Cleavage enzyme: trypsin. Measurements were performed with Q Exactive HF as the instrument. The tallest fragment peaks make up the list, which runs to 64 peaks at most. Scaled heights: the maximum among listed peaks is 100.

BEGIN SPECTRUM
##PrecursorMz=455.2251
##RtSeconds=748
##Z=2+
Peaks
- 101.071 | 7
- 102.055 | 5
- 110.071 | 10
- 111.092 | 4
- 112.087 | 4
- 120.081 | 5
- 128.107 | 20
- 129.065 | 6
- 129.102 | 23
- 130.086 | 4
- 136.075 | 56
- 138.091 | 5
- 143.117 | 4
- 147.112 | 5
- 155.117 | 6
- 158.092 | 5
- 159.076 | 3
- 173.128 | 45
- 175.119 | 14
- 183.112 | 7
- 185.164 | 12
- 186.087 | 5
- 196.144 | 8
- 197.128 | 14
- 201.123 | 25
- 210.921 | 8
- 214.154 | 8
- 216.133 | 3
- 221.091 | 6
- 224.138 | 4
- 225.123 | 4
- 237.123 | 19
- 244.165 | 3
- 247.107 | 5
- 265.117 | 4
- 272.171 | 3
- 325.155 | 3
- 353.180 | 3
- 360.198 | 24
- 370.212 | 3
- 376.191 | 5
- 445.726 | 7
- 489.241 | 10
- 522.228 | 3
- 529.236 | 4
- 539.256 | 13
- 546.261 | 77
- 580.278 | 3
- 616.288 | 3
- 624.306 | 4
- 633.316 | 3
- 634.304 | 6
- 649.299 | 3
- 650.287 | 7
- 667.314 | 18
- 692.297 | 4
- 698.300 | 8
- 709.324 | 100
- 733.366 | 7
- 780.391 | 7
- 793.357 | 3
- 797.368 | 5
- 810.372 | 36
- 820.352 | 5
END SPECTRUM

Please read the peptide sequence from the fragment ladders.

The 2+ precursor ion, m/z 455.2251, has neutral mass 908.436 Da.

y series, read from the C-terminus, beginning at water plus a proton (19.018):
y1 175.119: +156.101 = R
y? 360.198: +185.079 = a gap that could be A + N, or G + Q
y? 489.241: +129.043 = E
y? 546.261: +57.020 = G
y? 709.324: +163.063 = Y
y? 810.372: +101.048 = T
Last y ion to MH+: 99.07 = V

What the steps support is VTYGE[gap 185.079]R; they leave the rest open.

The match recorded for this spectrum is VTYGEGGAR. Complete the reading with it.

The gap of 185.079 is GGA, calculated 185.080.
Total: 908.435 Da calculated, 908.436 Da from the precursor.

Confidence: 99%
Peak identities: internal-GA-CO at 101.071, E immonium at 102.055, R-NH3 immonium at 112.087, internal-GA at 129.065, Y immonium at 136.075, y1-NH3 at 158.092, a2 at 173.128, y1 at 175.119, b2-H2O at 183.112, internal-GGA at 186.087, b2 at 201.123, internal-YG at 221.091, internal-TY-CO at 237.123, internal-TY-H2O at 247.107, internal-TY at 265.117, y4 at 360.198, y5 at 489.241, y6-NH3 at 529.236, y6 at 546.261, y7-NH3 at 692.297, y7 at 709.324, y8 at 810.372